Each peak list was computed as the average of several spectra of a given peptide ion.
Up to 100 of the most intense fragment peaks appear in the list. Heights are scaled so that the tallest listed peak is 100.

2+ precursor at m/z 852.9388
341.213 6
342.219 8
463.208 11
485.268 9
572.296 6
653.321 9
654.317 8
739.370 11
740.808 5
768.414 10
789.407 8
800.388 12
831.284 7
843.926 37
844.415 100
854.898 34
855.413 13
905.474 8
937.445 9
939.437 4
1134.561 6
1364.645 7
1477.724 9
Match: QVIGSSPVHFQTNYK
Assignment confidence: 99%
Modified residues: none
Molecular formula: C77H117N21O23
Share of listed intensity explained: 72%
Peak assignments:
- b3, 341.213
- b5, 485.268
- b6, 572.296
- y5, 653.321
- y11^2+, 654.317
- y13^2+, 739.370
- b8, 768.414
- y6, 800.388
- prec-H2O^2+, 843.926
- prec-NH3^2+, 844.415
- b9, 905.474
- y7, 937.445
- y12, 1364.645
- y13, 1477.724

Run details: The specimen is from Zea mays. Frag. method: CID.